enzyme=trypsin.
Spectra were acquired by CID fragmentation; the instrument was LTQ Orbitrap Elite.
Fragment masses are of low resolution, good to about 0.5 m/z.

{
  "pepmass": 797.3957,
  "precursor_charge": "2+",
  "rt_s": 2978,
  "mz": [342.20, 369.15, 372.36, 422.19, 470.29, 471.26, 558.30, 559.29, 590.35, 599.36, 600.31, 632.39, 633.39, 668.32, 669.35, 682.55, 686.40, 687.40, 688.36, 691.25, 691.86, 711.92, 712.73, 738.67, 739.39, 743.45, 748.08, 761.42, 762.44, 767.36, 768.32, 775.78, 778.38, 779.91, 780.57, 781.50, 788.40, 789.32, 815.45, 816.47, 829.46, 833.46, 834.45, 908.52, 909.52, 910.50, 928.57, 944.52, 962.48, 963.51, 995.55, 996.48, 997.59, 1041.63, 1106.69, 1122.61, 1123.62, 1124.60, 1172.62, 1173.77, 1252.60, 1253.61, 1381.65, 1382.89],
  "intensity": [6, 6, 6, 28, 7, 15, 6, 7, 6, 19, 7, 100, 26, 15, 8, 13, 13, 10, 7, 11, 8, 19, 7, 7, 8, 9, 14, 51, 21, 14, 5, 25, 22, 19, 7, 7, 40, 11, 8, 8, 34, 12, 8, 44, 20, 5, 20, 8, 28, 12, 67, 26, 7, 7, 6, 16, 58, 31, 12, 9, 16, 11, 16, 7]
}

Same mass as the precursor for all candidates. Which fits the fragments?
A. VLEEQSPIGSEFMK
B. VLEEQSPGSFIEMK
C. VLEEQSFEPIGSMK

Pick C, VLEEQSFEPIGSMK.

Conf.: confident, 99%
Peak identities:
342.20: b3
372.36: y7-H2O(2+)
422.19: y4
471.26: b4
599.36: b5
600.31: b5 isotope
632.39: y6
633.39: y6 isotope
668.32: b6-H2O
686.40: b6
691.25: y12(2+)
743.45: y7-H2O
748.08: y13(2+)
761.42: y7
762.44: y7 isotope
788.40: precursor-H2O(2+)
815.45: b7-H2O
816.47: b7-NH3
833.46: b7
834.45: b7 isotope
908.52: y8
909.52: y8 isotope
944.52: b8-H2O
962.48: b8
963.51: b8 isotope
995.55: y9
996.48: y9 isotope
1041.63: b9-H2O
1106.69: y10-NH3
1123.62: y10
1124.60: y10 isotope
1172.62: b10
1173.77: b10 isotope
1252.60: y11
1253.61: y11 isotope
1381.65: y12